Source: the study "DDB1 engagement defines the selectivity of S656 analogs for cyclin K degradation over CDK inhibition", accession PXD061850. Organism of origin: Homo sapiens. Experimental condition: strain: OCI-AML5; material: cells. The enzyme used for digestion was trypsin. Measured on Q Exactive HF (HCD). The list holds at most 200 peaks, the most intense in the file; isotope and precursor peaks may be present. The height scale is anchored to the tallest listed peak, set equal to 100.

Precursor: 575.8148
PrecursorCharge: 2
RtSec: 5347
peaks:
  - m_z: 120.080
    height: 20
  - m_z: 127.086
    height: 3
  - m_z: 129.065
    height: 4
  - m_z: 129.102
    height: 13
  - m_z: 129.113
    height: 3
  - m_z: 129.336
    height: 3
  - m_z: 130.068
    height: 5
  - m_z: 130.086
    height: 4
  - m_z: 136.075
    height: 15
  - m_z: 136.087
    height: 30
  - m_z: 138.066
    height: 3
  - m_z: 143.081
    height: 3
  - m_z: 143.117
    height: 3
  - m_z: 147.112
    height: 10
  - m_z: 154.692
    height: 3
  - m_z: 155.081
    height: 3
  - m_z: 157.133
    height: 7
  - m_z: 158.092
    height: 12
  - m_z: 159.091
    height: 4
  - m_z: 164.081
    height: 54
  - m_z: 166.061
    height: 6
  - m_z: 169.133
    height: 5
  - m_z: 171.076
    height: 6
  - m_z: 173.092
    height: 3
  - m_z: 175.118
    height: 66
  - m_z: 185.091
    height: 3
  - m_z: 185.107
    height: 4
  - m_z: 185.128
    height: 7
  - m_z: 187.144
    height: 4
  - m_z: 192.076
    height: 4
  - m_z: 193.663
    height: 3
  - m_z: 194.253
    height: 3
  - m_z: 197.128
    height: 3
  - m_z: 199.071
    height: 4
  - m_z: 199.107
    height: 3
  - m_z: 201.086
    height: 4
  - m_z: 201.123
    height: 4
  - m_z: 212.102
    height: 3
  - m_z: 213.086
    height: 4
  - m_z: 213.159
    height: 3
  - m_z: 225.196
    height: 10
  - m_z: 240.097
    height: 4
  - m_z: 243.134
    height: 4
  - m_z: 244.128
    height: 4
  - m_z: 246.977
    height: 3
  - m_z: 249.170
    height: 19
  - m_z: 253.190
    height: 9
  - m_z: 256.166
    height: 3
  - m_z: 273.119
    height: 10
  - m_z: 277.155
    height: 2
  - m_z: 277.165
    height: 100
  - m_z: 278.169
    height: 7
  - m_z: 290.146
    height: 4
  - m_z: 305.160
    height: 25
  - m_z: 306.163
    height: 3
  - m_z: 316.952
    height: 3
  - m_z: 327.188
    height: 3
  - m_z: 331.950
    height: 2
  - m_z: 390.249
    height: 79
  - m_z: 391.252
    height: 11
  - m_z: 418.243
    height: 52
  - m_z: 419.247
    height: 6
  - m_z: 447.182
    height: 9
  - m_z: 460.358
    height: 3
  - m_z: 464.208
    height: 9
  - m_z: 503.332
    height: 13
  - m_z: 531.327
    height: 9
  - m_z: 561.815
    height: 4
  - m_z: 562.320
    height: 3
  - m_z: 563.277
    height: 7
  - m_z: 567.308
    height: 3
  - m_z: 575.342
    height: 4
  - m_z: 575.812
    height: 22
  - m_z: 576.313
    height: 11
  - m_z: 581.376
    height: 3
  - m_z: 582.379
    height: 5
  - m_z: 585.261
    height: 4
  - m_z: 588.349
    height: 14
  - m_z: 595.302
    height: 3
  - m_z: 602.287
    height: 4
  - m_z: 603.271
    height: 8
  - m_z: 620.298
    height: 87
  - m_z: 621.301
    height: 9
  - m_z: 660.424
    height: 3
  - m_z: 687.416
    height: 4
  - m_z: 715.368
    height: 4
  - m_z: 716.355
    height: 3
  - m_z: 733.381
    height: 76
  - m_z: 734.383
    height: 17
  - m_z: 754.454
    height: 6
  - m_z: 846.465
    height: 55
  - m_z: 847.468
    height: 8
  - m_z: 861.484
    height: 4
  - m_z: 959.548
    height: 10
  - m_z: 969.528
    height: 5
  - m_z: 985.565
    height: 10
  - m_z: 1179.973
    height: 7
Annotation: 175.118 [y1 +R]; 290.146 [y2 +D]; 418.243 [y3 +K]; 531.327 [y4 +L]; 620.298 [b5]; 733.381 [b6 +L]; 861.484 [b7 +K]; 158.092 [y1-NH3]; 273.119 [y2-NH3]; 602.287 [b5-H2O]; 603.271 [b5-NH3]; 715.368 [b6-H2O]; 716.355 [b6-NH3]; 567.308 [parent-NH3++]; 575.812 [parent++]; 129.113 [immonium R]; 136.075 [immonium Y]; 419.247 [y3 13C]; 576.313 [parent++ 13C]; 621.301 [b5 13C]; 734.383 [b6 13C]
Proposed peptide: QKYAELKDR [0.75]